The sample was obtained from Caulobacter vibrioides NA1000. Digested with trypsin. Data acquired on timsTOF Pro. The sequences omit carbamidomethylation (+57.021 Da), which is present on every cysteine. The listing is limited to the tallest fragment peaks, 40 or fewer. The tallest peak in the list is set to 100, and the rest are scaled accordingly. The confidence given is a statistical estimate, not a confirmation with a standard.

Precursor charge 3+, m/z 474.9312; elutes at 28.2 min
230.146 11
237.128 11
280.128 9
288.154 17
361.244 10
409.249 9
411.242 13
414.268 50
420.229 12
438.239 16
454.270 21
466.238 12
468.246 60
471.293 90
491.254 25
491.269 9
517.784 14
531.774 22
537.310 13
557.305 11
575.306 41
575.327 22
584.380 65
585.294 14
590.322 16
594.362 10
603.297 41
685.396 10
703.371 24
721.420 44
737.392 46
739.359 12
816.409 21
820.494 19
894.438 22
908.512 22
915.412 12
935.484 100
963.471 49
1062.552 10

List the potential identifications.
HLSQHVGGFVLTK
How sure: 99%
Runners-up: n/a

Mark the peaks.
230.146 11 y2-H2O
237.128 11 unknown
280.128 9 unknown
288.154 17 unknown
361.244 10 y3
409.249 9 unknown
411.242 13 unknown
414.268 50 unknown
420.229 12 unknown
438.239 16 unknown
454.270 21 unknown
466.238 12 b4
468.246 60 unknown
471.293 90 unknown
491.254 25 unknown
491.269 9 unknown
517.784 14 unknown
531.774 22 b10++
537.310 13 unknown
557.305 11 unknown
575.306 41 a5
575.327 22 unknown
584.380 65 unknown
585.294 14 b5-H2O
590.322 16 unknown
594.362 10 unknown
603.297 41 b5
685.396 10 unknown
703.371 24 unknown
721.420 44 y7
737.392 46 unknown
739.359 12 unknown
816.409 21 b8
820.494 19 y8
894.438 22 unknown
908.512 22 unknown
915.412 12 unknown
935.484 100 a9
963.471 49 b9
1062.552 10 b10

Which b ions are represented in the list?
b4, b5, b8, b9 and b10.

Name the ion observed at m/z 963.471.
The annotation at m/z 963.471 is b9, which stands for the first 9 residues (HLSQHVGGF), charge 1+.